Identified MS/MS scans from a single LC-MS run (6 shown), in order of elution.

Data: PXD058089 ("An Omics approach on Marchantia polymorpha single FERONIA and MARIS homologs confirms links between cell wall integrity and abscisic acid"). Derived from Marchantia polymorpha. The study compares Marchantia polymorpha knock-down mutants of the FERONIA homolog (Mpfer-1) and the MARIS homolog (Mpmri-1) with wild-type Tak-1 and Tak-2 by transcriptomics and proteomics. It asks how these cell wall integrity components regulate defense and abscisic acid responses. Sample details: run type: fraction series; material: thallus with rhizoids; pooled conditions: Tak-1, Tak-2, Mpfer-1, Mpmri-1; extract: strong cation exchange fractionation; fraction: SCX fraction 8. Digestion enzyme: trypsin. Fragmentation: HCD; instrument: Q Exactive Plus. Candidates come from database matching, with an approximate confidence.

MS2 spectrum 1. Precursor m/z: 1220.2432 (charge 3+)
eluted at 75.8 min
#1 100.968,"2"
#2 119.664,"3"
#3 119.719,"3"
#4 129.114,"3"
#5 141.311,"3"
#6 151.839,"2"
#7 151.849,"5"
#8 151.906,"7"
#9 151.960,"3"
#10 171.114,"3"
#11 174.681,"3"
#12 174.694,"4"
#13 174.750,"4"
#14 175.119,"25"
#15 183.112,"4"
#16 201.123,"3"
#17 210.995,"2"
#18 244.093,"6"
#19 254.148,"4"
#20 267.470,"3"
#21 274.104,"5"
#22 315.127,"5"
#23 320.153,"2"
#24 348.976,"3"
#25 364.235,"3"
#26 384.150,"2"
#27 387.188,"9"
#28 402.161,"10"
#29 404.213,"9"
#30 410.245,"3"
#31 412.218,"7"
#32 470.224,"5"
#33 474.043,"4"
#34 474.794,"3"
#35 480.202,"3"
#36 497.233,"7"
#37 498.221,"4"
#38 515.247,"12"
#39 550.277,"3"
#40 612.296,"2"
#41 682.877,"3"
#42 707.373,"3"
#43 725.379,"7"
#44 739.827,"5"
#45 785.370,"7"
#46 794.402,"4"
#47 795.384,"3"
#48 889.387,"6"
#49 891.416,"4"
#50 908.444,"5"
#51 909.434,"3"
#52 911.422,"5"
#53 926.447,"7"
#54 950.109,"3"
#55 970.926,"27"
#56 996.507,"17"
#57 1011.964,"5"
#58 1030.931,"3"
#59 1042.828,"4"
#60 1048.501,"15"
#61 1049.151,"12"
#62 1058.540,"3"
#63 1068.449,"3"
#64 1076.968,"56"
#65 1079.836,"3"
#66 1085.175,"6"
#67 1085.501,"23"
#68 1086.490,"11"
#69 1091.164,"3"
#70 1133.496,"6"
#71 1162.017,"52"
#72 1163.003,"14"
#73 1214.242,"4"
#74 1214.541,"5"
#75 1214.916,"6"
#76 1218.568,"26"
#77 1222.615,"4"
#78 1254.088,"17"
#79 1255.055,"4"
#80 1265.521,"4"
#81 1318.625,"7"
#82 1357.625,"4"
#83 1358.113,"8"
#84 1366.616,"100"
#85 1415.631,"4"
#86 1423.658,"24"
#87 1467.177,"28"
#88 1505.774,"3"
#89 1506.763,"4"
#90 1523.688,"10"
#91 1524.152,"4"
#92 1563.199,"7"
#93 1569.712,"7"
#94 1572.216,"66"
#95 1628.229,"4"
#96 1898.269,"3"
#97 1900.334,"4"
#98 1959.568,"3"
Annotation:
mz,ion
129.114,imm(R)
171.114,int(LG)
175.119,y1
183.112,b2-18
201.123,b2
244.093,int(DQ)
254.148,b3-18
274.104,int(SAD)
315.127,int(ADQ)
387.188,b4
402.161,int(SADQ)
412.218,int(PLSN)
497.233,b5-18
498.221,b5-17
515.247,b5
612.296,b6
707.373,b7-18
725.379,b7
739.827,y13^2
794.402,b8-18
795.384,b8-17
889.387,y17^2
908.444,b9-18
909.434,b9-17
926.447,b9
970.926,y18^2
1068.449,y20-17^2
1076.968,y20^2
1133.496,y21^2
1162.017,y22^2
1214.242,prec-17^3
1218.568,y23^2
1222.615,b12
1254.088,y24^2
1265.521,y11
1357.625,y26-18^2
1358.113,y26-17^2
1366.616,y26^2
1423.658,y27^2
1467.177,y28^2
1505.774,b15
1523.688,y29^2
1572.216,y30^2
Best match: LSADQPLSNPQALGLPDYGGNAGRPTESHYSSSDR as its M+1 isotope
Match probability: 99%
PTMs: none
Bond coverage: 17 of 34
Residues whose order the peaks leave open: L1-S2, A3-D4, P10-Q11, P16-D17, G19-A22, G23-R24, P25-D34

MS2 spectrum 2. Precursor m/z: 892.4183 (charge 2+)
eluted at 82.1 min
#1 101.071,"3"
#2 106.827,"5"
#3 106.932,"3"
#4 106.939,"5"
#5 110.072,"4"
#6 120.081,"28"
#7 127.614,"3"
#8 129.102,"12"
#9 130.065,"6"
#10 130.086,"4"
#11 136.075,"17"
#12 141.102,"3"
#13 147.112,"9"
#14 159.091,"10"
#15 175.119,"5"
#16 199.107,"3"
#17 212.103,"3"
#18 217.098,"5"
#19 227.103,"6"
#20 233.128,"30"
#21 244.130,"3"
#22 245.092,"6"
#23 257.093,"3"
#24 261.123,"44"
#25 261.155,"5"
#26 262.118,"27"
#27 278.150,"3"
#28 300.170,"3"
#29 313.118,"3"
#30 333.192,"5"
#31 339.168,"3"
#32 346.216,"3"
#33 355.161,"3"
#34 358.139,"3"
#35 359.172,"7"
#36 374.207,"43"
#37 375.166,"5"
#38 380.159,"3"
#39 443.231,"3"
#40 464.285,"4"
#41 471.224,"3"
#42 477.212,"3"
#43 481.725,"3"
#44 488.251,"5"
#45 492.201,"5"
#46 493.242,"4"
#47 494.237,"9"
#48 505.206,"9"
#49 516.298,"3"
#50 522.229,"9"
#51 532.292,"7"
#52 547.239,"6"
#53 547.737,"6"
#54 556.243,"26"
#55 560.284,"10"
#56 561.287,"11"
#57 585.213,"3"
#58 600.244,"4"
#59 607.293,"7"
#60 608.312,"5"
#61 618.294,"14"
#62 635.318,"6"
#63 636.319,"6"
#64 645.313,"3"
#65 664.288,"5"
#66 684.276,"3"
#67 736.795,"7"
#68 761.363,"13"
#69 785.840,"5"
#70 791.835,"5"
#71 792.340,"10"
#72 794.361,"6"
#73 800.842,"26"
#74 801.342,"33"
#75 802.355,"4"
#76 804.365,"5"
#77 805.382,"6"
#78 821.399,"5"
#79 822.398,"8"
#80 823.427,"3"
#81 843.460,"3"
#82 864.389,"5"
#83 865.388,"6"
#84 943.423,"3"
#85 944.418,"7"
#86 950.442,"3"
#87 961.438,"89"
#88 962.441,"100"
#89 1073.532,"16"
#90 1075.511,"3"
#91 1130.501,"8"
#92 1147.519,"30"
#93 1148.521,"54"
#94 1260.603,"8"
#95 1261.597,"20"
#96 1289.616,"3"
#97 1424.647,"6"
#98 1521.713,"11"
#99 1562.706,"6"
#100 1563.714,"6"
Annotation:
mz,ion
120.081,imm(F)
129.102,y1-18
130.086,y1-17
136.075,imm(Y)
147.112,y1
159.091,imm(W)
244.130,y2-17
245.092,b2-17
261.155,y2
262.118,b2
355.161,int(PAGE)
359.172,b3
374.207,int(PYL)
375.166,int(NPY)
488.251,int(NPYL)
493.242,y4
494.237,a4
505.206,b4-17
522.229,b4
560.284,int(PYLW)
561.287,int(PYLW) iso1
600.244,int(PAGENM)
607.293,y5
618.294,b5-17
635.318,b5
636.319,b5 iso1
804.365,b6-17
821.399,b6
822.398,b6 iso1
864.389,y8
865.388,y8 iso1
943.423,y9-18
944.418,y9-17
961.438,y9
962.441,y9 iso1
1130.501,y10-17
1147.519,y10
1148.521,y10 iso1
1260.603,y11
1261.597,y11 iso1
Best match: FNPYLWPAGENMTNK as its M+2 isotope
Match probability: 90%
PTMs: none
Bond coverage: 10 of 14
Residues whose order the peaks leave open: F1-N2, A8-E10, M12-T13

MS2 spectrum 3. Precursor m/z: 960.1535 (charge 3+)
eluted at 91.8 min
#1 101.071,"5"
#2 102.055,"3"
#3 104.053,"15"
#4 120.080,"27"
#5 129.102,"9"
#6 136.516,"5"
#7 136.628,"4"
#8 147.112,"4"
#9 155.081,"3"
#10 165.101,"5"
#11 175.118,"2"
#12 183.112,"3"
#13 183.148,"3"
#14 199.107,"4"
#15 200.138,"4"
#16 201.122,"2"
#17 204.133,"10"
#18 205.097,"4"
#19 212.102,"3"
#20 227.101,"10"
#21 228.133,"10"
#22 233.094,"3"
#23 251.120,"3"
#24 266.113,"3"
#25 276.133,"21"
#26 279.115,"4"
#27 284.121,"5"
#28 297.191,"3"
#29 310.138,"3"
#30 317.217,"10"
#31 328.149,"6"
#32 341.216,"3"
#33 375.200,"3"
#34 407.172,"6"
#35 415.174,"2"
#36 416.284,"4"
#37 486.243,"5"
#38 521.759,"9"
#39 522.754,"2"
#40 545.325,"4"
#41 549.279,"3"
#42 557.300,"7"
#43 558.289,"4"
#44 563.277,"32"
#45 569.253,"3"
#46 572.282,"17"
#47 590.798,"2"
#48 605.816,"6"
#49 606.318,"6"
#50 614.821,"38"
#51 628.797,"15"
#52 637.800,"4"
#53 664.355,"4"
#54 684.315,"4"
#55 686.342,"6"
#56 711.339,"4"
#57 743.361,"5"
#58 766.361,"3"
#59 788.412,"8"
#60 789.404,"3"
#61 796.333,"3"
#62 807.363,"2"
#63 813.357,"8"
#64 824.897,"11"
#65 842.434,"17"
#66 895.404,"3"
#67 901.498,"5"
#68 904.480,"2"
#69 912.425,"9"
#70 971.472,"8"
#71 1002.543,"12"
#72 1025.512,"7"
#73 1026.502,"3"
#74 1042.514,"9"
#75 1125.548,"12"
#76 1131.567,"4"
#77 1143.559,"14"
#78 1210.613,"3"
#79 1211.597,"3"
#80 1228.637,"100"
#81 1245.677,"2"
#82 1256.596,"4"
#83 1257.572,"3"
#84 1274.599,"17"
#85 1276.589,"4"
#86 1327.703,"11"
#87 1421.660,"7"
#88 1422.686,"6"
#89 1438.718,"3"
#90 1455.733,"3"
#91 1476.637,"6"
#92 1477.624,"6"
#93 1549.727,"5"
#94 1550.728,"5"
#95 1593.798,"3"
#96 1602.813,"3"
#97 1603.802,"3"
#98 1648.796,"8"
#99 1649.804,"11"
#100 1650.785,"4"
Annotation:
mz,ion
101.071,imm(Q)
102.055,imm(E)
104.053,imm(M)
120.080,b3-18^2
129.102,y1-18
147.112,y1
199.107,int(PE-28)
200.138,int(QV-28)
204.133,y2
227.101,int(PE)
228.133,int(QV)
233.094,int(TM)
251.120,int(MF-28)
276.133,int(FQ)
279.115,int(MF)
310.138,int(PET-18)
317.217,y3
328.149,int(PET)
375.200,int(FQV)
407.172,int(MFQ)
416.284,y4
486.243,b10^2
521.759,b11^2
545.325,y5
557.300,b6
563.277,b12-18^2
572.282,b12^2
605.816,y11-18^2
606.318,y11-18^2 iso1
614.821,y11^2
628.797,b13-18^2
637.800,b13^2
664.355,y12^2
684.315,int(PETLNE)
686.342,b7
711.339,b14^2
743.361,b8
766.361,b15-18^2
788.412,y7
824.897,b16^2
842.434,b9
901.498,y8
971.472,b10
1002.543,y9
1042.514,b11
1125.548,b12-18
1131.567,y10
1143.559,b12
1210.613,y11-18
1211.597,y11-17
1228.637,y11
1256.596,b13-18
1257.572,b13-17
1274.599,b13
1327.703,y12
1421.660,b14
1438.718,y13-17
1549.727,b15
1550.728,b15 iso1
1602.813,y14
1648.796,b16
1649.804,b16 iso1
Best match: KGANSVEGVEATMFQVPETLNEEVLGK as its M+2 isotope
Match probability: 99%
PTMs: none
Bond coverage: 20 of 26
Residues whose order the peaks leave open: K1-V6, N21-E22

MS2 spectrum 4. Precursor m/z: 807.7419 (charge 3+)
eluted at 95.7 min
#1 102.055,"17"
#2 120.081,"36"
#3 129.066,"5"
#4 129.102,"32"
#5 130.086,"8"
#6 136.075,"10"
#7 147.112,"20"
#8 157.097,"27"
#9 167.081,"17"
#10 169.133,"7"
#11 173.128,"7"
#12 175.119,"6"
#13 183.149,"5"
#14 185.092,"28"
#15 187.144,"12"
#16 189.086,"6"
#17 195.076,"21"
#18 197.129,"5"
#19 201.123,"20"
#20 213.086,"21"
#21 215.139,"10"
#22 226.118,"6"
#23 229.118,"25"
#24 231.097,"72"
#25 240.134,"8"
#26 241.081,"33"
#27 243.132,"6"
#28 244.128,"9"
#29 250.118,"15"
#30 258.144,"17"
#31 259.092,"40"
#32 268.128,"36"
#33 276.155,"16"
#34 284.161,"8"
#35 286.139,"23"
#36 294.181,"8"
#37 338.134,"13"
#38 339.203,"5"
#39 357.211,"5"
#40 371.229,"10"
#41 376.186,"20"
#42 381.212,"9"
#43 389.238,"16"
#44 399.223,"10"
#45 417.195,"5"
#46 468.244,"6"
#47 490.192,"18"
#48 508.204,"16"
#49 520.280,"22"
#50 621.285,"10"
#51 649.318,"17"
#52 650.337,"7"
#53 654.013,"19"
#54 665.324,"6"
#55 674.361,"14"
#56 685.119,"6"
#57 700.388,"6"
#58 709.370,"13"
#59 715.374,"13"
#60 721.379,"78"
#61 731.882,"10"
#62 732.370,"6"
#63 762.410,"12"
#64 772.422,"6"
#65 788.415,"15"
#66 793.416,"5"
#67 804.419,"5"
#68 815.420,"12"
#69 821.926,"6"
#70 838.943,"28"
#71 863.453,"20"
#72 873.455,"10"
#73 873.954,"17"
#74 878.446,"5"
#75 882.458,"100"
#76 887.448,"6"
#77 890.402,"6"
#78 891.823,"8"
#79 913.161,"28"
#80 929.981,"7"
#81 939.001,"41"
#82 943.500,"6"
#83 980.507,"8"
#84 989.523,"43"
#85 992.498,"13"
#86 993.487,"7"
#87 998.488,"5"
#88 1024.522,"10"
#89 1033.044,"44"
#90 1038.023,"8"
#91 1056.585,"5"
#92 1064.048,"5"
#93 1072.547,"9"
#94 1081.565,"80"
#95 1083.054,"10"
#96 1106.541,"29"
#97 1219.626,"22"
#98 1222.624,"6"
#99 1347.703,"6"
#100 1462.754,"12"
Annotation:
mz,ion
102.055,a1
129.102,y1-18
130.086,y1-17
147.112,y1
157.097,int(PS-28)
167.081,int(PS-18)
173.128,int(LS-28)
185.092,int(PS)
187.144,int(TL-28)
189.086,int(ST)
197.129,int(TL-18)
201.123,int(LS)
215.139,int(TL)
229.118,int(LD)
231.097,a2
241.081,b2-18
243.132,int(LE)
244.128,int(DK)
258.144,y2-18
259.092,b2
268.128,int(PST-18)
276.155,y2
286.139,int(PST)
338.134,b3-18
357.211,int(LDK)
371.229,y3-18
389.238,y3
399.223,int(PSTL)
417.195,int(STLD)
520.280,y4
649.318,y5
674.361,y11^2
721.379,y19^3
731.882,y12^2
762.410,y6
788.415,y13^2
838.943,y14^2
863.453,y7
873.455,y15-18^2
873.954,y15-17^2
882.458,y15^2
939.001,y16^2
980.507,y17-18^2
989.523,y17^2
992.498,y8
1024.522,y18-17^2
1033.044,y18^2
1072.547,y19-18^2
1081.565,y19^2
1106.541,y9
1219.626,y10
1347.703,y11
1462.754,y12
Best match: EEPSTLSTLDKLNETLEMLEK as its M+1 isotope
Match probability: 99%
PTMs: none
Bond coverage: 19 of 20
Residues whose order the peaks leave open: none

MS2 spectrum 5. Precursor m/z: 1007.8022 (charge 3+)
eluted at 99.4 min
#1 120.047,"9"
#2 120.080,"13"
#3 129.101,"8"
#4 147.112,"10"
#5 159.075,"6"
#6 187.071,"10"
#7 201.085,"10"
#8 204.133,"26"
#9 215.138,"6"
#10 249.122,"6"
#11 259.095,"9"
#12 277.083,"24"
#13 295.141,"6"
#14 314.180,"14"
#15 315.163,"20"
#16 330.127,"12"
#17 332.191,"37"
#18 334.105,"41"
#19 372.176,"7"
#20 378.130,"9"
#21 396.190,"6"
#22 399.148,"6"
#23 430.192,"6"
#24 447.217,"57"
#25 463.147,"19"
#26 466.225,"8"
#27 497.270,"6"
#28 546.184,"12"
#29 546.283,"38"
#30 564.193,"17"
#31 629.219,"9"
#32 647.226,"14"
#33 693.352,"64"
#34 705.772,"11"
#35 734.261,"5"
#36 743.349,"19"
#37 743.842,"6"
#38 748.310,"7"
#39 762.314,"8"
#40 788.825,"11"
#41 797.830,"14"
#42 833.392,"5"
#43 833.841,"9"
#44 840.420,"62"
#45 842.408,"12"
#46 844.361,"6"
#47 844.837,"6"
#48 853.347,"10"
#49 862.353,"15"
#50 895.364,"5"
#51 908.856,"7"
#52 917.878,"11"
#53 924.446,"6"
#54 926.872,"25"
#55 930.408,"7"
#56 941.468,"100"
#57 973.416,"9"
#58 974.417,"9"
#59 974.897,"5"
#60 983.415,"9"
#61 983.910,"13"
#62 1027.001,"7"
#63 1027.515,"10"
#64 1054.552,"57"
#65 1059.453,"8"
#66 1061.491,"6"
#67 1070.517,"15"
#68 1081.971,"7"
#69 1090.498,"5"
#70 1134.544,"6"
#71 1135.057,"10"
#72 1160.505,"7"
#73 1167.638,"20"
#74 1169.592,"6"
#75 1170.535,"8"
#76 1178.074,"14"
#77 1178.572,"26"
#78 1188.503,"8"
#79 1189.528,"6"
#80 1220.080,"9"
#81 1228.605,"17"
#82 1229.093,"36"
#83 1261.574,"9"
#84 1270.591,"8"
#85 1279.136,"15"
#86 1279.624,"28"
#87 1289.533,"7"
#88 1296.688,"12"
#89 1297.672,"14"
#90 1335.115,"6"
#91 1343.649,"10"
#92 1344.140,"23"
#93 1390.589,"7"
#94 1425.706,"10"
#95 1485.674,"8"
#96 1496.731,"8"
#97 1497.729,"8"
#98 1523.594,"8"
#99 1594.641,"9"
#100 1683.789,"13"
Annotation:
mz,ion
120.080,imm(F)
129.101,y1-18
147.112,y1
159.075,a2
187.071,b2
201.085,int(AE)
204.133,y2
215.138,int(LT)
249.122,int(TF)
277.083,int(M[Oxidation]E)
295.141,int(FF)
314.180,y3-18
315.163,y3-17
330.127,int(AEE)
332.191,y3
334.105,b3
372.176,int(EEL)
378.130,int(M[Oxidation]ET)
396.190,int(TFF)
399.148,b4-64
430.192,y4-17
447.217,y4
463.147,b4
546.184,b5-18
546.283,y5
564.193,b5
647.226,b6-18
693.352,y6
705.772,b13^2
734.261,b7-18
762.314,b14^2
788.825,b15-18^2
797.830,b15^2
840.420,y7
853.347,b16-18^2
862.353,b16^2
917.878,b17-18^2
924.446,y8-17
926.872,b17^2
941.468,y8
974.417,b18-18^2
974.897,b18-17^2
983.415,b18^2
983.910,b18^2 iso1
1027.001,y18^2
1054.552,y9
1070.517,y19^2
1081.971,b20-17^2
1134.544,y20^2
1167.638,y10
1178.074,y21^2
1178.572,y21^2 iso1
1220.080,y22-17^2
1228.605,y22^2
1270.591,y23-17^2
1279.136,y23^2
1296.688,y11
1335.115,y24-17^2
1343.649,y24^2
1344.140,y24^2 iso1
1425.706,y12
1594.641,b15
Best match: DAM[Oxidation]ETTSQSGDRDLAEELLTFFVDQGK as its M+2 isotope
Match probability: 99%
PTMs: oxidation on M3
Bond coverage: 22 of 26
Residues whose order the peaks leave open: D1-A2, G10-D13

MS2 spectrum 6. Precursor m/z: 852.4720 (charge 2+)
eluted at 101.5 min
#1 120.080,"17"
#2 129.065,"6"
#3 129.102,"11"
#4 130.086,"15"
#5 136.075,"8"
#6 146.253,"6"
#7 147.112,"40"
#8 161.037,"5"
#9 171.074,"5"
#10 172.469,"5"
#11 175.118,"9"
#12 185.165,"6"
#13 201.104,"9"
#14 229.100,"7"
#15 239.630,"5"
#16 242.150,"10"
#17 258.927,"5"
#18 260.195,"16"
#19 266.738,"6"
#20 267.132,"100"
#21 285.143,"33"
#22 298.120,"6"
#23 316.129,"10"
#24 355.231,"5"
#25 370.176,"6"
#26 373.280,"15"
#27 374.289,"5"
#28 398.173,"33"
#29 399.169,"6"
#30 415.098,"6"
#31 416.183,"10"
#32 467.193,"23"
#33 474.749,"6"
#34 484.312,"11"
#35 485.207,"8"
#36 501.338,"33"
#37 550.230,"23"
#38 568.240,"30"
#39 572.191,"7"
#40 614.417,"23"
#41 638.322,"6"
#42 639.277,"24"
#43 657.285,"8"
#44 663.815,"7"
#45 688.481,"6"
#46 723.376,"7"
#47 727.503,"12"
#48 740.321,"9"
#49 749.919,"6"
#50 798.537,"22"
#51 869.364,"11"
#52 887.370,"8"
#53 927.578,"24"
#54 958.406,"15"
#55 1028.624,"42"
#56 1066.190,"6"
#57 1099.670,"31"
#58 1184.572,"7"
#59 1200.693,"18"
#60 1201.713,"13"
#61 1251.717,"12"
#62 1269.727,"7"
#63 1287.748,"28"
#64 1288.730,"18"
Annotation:
mz,ion
129.102,y1-18
130.086,y1-17
147.112,y1
260.195,y2
355.231,int(LIQ)
373.280,y3
484.312,y4-17
501.338,y4
614.417,y5
727.503,y6
798.537,y7
927.578,y8
1028.624,y9
1099.670,y10
1200.693,y11
1269.727,y12-18
1287.748,y12
Best match: GIPM[Oxidation]STATEALIQLIK as its M+2 isotope
Match probability: 85%
PTMs: oxidation on M4
Bond coverage: 12 of 15
Residues whose order the peaks leave open: G1-M4